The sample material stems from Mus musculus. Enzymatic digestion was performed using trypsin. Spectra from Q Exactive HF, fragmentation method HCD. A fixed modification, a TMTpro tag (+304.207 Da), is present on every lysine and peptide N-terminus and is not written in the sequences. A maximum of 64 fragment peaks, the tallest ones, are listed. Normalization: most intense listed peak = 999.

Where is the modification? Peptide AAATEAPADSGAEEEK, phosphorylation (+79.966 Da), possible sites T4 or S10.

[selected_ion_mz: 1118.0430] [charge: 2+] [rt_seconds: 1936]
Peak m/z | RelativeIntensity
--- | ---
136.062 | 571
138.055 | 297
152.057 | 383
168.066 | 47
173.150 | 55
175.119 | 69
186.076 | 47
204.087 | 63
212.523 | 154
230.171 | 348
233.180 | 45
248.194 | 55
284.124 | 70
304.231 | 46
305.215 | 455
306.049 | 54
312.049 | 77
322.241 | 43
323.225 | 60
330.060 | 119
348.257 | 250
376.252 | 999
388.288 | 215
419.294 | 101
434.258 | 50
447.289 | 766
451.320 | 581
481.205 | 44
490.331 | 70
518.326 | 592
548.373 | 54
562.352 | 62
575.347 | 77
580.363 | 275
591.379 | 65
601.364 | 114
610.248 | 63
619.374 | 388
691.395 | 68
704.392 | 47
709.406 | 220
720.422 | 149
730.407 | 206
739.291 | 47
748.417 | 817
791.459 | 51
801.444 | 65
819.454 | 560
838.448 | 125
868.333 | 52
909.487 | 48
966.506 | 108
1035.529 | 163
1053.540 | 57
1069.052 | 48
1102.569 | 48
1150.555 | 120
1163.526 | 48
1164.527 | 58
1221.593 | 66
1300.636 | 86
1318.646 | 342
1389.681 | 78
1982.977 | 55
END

The ions b4 at 619.374, b5 at 748.417 and b6 at 819.454 fit S10 and not T4. The position is S10, as in AAATEAPADS(+79.97)GAEEEK.

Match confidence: near certain, 99%
Peak annotations:
* 284.124 = int(PAD)
* 305.215 = intact tag
* 348.257 = a1
* 376.252 = b1
* 419.294 = a2
* 447.289 = b2
* 451.320 = y1
* 490.331 = a3
* 518.326 = b3
* 562.352 = y2-18
* 580.363 = y2
* 591.379 = a4
* 601.364 = b4-18
* 619.374 = b4
* 691.395 = y3-18
* 709.406 = y3
* 720.422 = a5
* 730.407 = b5-18
* 748.417 = b5
* 791.459 = a6
* 801.444 = b6-18
* 819.454 = b6
* 838.448 = y4
* 909.487 = y5
* 966.506 = y6
* 1035.529 = y7-98
* 1069.052 = precursor-98^2
* 1102.569 = b9
* 1150.555 = y8-98
* 1221.593 = y9-98
* 1318.646 = y10-98
* 1389.681 = y11-98